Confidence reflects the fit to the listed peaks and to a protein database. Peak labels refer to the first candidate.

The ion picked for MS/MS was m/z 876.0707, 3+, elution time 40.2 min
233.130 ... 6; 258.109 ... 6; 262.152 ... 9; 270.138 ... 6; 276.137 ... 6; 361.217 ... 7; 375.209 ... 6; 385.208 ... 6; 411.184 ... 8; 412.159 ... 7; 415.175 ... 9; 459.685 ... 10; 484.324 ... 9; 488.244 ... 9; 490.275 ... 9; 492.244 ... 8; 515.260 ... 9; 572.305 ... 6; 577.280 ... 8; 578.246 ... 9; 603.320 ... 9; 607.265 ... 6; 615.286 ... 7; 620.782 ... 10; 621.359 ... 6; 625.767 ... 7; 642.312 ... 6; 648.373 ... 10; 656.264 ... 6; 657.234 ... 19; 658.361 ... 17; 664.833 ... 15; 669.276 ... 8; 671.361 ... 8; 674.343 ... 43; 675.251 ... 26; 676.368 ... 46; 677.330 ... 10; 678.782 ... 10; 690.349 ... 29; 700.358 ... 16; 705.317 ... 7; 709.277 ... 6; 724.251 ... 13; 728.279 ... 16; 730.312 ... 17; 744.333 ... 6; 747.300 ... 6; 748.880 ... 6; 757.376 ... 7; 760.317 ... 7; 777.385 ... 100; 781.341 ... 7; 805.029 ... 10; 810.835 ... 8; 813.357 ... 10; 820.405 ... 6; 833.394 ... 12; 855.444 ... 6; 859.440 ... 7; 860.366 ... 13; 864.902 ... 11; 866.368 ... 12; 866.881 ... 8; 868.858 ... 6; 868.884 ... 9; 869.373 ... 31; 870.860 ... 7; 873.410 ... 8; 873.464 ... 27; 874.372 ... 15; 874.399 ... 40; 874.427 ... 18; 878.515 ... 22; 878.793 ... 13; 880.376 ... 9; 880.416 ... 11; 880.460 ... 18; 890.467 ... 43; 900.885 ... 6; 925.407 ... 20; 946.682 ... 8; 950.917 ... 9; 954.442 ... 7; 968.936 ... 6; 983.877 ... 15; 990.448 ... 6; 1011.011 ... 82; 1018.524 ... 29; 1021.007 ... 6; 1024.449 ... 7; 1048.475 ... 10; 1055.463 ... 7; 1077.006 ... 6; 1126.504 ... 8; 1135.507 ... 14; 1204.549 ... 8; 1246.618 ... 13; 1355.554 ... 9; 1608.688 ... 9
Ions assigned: y2 (262.152); y3 (361.217); y5 (603.320); y6 (690.349); y7 (777.385); y8 (890.467); y9 (1018.524); y19(2+) (1024.449); y21(2+) (1126.504); y23(2+) (1204.549); b3 (276.137); b4 (375.209); b16 (1608.688); b17(2+) (868.858); b18(2+) (925.407); b19(2+) (968.936); b15-H2O(2+) (730.312); b17-NH3(2+) (860.366)
Top hit: AFGVGFGSHEENGSTMQLSSNQVSR (confidence 0.90)
Mods: none | Elemental formula: C109H168N34O40S | Intensity explained: 25% | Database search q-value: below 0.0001 | Measured neutral mass: 2625.190 Da | Order not shown by the fragments: A1-F2, G5-F6, G7-M16, N21-Q22, S24-R25

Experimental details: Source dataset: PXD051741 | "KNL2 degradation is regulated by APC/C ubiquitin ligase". Biological source: Arabidopsis thaliana. Protein cleavage by trypsin. Mass spectrometer: maXis.